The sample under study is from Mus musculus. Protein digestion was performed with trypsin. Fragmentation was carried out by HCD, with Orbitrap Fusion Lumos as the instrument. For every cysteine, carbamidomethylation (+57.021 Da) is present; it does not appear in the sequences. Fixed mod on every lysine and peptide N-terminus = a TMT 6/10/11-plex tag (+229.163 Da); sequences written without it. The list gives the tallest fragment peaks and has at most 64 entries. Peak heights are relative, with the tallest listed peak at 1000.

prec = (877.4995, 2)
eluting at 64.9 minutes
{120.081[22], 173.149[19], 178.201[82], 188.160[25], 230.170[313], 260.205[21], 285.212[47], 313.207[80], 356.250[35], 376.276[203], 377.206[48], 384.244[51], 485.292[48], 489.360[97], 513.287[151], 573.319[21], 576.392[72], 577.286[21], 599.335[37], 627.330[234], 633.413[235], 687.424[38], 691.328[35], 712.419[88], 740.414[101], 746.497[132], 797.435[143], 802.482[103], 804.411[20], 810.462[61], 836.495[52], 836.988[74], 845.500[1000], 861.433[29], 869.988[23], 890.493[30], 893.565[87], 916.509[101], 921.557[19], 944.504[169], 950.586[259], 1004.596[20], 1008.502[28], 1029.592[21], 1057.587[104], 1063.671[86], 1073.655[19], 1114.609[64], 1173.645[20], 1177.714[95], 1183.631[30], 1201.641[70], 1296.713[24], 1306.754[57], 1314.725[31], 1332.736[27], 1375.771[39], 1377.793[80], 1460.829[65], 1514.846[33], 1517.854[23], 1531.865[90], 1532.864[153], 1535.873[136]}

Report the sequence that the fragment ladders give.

Precursor (2+) at m/z 877.4995: neutral mass 1752.984 Da.

In the y series, reading runs from the C-terminus and begins at water plus a proton (19.018):
y1 376.276: +357.258 = K(+229.16)
y2 489.360: +113.084 = L/I
y3 576.392: +87.032 = S
y4 633.413: +57.021 = G
y5 746.497: +113.084 = L/I
y6 893.565: +147.068 = F
y7 950.586: +57.021 = G
y8 1063.671: +113.085 = L/I
y9 1177.714: +114.043 = N
y10 1306.754: +129.040 = E
y11 1377.793: +71.039 = A
Gap from the last y ion to MH+: 376.20 = M(+15.99) with the terminal +229.16

Starting from a proton (1.007), the b series reads from the N-terminus:
b1 377.206: +376.199 = M(+15.99) with the terminal +229.16
b3 577.286: +200.080 = a gap consistent with A + E
b4 691.328: +114.042 = N
b5 804.411: +113.083 = L/I
b6 861.433: +57.022 = G
b7 1008.502: +147.069 = F

The matched peptide reads M[+15.9949]AENLGFLGSLK and has a calculated mass of 1752.985 Da. The ladders do not distinguish L from I.

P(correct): 0.99
What each peak is: F immonium (120.08), whole tag (230.17), y1+ (376.28), b1+ (377.21), b2-CH4SO+ (384.24), y2+ (489.36), b3-CH4SO+ (513.29), y3+ (576.39), b3+ (577.29), b4-CH4SO+ (627.33), y4+ (633.41), b4+ (691.33), b5-CH4SO+ (740.41), y5+ (746.50), b6-CH4SO+ (797.44), b5+ (804.41), prec-CH4SO++ (845.50), b6+ (861.43), y6+ (893.57), b7-CH4SO+ (944.50), y7+ (950.59), b7+ (1008.50), b8-CH4SO+ (1057.59), y8+ (1063.67), b9-CH4SO+ (1114.61), y9+ (1177.71), b10-CH4SO+ (1201.64), y10+ (1306.75), b11-CH4SO+ (1314.73), y11+ (1377.79)